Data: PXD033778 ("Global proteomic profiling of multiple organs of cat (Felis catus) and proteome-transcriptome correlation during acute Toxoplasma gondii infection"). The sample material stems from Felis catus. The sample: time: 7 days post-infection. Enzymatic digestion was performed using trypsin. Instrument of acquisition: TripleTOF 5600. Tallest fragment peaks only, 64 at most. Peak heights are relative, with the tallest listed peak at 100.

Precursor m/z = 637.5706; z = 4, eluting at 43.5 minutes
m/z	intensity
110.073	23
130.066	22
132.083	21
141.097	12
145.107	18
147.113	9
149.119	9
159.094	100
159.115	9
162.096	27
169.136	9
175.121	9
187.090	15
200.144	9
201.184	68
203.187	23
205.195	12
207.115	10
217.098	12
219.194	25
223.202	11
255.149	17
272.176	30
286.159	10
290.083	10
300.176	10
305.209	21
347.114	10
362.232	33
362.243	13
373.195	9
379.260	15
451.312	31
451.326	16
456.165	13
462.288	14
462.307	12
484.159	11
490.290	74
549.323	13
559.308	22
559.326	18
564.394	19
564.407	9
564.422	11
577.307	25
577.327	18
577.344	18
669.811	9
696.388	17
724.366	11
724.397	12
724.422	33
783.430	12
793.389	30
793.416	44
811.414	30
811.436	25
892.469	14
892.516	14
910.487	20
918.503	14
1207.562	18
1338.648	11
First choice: [iTRAQ8plex]-GQSFSVWIMC[Carbamidomethyl]EGHC[Carbamidomethyl]LK[iTRAQ8plex] 99%
Mods: an iTRAQ 8-plex tag on the N-terminus, carbamidomethylation on C10, carbamidomethylation on C14 and an iTRAQ 8-plex tag on K16; Formula: C98[13C]14H175N29[15N]2O30S3; Matched intensity: 46%; Bond coverage: 12 of 15; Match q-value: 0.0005; Measured neutral mass: 2546.253 Da
Fragment ions:
110.073	23	immonium H
130.066	22	?
132.083	21	?
141.097	12	?
145.107	18	?
147.113	9	?
149.119	9	?
159.094	100	immonium W
159.115	9	?
162.096	27	?
169.136	9	?
175.121	9	?
187.090	15	?
200.144	9	?
201.184	68	?
203.187	23	?
205.195	12	?
207.115	10	?
217.098	12	?
219.194	25	?
223.202	11	?
255.149	17	?
272.176	30	?
286.159	10	?
290.083	10	?
300.176	10	?
305.209	21	whole tag
347.114	10	?
362.232	33	b1
362.243	13	?
373.195	9	?
379.260	15	?
451.312	31	y1
451.326	16	?
456.165	13	?
462.288	14	a2
462.307	12	?
484.159	11	internal C[Carbamidomethyl]EGH
490.290	74	b2
549.323	13	a3
559.308	22	b3-H2O
559.326	18	?
564.394	19	?
564.407	9	y2
564.422	11	?
577.307	25	?
577.327	18	b3
577.344	18	?
669.811	9	y8++
696.388	17	?
724.366	11	?
724.397	12	b4
724.422	33	y3
783.430	12	a5
793.389	30	?
793.416	44	b5-H2O
811.414	30	?
811.436	25	b5
892.469	14	b6-H2O
892.516	14	?
910.487	20	b6
918.503	14	y5
1207.562	18	y7
1338.648	11	y8